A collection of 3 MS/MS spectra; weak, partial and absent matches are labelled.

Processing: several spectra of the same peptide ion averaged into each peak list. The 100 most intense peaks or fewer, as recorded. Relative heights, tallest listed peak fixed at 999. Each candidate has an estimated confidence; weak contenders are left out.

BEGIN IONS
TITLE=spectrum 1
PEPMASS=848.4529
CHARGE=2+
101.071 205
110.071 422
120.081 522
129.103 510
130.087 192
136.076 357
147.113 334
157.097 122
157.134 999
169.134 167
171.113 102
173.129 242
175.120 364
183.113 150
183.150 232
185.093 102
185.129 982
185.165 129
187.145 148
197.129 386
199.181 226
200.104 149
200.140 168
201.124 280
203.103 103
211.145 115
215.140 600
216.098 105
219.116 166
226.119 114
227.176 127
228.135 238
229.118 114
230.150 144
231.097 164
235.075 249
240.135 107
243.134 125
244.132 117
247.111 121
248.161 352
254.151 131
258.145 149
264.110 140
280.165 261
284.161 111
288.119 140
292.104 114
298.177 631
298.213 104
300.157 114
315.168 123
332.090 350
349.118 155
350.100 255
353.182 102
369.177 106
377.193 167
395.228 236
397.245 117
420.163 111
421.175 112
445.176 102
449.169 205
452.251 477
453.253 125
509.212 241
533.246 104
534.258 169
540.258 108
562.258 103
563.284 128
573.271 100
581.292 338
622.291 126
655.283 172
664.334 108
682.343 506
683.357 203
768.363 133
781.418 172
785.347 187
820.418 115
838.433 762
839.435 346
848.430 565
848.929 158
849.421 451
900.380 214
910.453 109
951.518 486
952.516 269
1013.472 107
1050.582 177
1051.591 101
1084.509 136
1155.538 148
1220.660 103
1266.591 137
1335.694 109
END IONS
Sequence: ALLNS[+15.9949]MVIGVTEGFTK (0.99)
Backbone bonds with an ion: 12 of 15; Protein match: Large ribosomal subunit protein uL6 (rplF, P0AG55); Location: 70-85
Peak annotations: {"147.113": "y1", "248.161": "y2", "395.228": "y3", "452.251": "y4", "581.292": "y5", "682.343": "y6", "781.418": "y7", "838.433": "y8", "951.518": "y9", "1050.582": "y10", "185.129": "b2", "298.213": "b3", "129.103": "y1-H2O", "130.087": "y1-NH3", "230.150": "y2-H2O", "563.284": "y5-H2O", "664.334": "y6-H2O", "820.418": "y8-H2O", "157.134": "a2", "240.135": "internal GVT-H2O", "258.145": "internal GVT", "288.119": "internal TEG", "349.118": "internal NS[+15.9949]M", "120.081": "immonium F", "453.253": "y4 iso1", "683.357": "y6 iso1", "839.435": "y8 iso1", "952.516": "y9 iso1", "1051.591": "y10 iso1"}

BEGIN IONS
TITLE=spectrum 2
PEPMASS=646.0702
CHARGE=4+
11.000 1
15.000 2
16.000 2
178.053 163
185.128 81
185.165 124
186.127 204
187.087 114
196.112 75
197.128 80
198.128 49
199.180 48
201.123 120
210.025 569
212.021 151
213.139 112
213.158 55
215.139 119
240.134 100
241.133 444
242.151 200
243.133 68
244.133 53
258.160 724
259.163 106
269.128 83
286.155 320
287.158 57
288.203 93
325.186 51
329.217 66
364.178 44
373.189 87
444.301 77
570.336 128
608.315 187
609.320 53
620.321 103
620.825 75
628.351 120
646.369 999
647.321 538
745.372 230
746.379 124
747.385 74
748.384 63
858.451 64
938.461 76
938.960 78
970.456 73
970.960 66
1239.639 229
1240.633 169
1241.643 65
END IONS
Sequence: WVISGVGDMM[+15.9949]LHPFHIHGTQFR (0.45); or WVISGVGDM[+15.9949]MLHPFHIHGTQFR (0.45)
The site of the modification is ambiguous.
Protein match: Multicopper oxidase CueO (cueO, P36649); Location: 432-453
Peak annotations (first sequence): {"608.315": "y5", "745.372": "y6", "373.189": "y6^2", "858.451": "y7", "1239.639": "y10", "620.321": "y10^2", "970.456": "y16^2", "286.155": "b2", "938.461": "y16-CH4SO^2", "258.160": "a2", "244.133": "internal SGV", "259.163": "a2 iso1", "287.158": "b2 iso1", "609.320": "y5 iso1", "620.825": "y10^2 iso1", "746.379": "y6 iso1", "747.385": "y6 iso2", "748.384": "y6 iso3", "938.960": "y16-CH4SO^2 iso1", "970.960": "y16^2 iso1", "1240.633": "y10 iso1", "1241.643": "y10 iso2"}

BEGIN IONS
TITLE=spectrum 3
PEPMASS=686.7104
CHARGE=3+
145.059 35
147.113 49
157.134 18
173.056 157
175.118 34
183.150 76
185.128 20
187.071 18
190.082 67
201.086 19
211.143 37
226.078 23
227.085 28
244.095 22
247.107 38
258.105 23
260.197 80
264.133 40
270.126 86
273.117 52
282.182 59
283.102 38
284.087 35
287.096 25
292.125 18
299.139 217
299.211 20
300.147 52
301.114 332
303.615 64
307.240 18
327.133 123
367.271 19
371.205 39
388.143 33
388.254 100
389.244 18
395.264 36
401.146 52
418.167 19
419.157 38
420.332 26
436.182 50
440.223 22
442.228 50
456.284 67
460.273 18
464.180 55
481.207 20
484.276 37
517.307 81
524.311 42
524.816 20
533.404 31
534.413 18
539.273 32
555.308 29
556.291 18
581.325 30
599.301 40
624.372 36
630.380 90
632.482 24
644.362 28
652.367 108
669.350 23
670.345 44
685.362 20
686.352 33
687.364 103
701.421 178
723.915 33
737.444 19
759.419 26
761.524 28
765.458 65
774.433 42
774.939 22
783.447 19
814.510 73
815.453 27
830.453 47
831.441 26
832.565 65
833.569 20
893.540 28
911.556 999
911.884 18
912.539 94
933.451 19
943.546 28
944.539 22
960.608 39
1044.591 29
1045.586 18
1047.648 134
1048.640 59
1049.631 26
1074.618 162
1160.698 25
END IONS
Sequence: YYLATGGGDISQAEVLLK[+4.0251]R (0.99)
Backbone bonds with an ion: 15 of 18; Protein match: Modulator of FtsH protease HflC (hflC, P0ABC3); Location: 103-121
Peak annotations: {"175.118": "y1", "307.240": "y2", "420.332": "y3", "533.404": "y4", "632.482": "y5", "761.524": "y6", "832.565": "y7", "960.608": "y8", "1047.648": "y9", "524.311": "y9^2", "1160.698": "y10", "723.915": "y14^2", "774.433": "y15^2", "327.133": "b2", "440.223": "b3", "669.350": "b6", "765.458": "y15-H2O^2", "299.139": "a2", "300.147": "a2 iso1", "524.816": "y9^2 iso1", "534.413": "y4 iso1", "774.939": "y15^2 iso1", "833.569": "y7 iso1", "1048.640": "y9 iso1", "1049.631": "y9 iso2"}

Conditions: Sample species: Escherichia coli. The spectra were recorded with HCD fragmentation.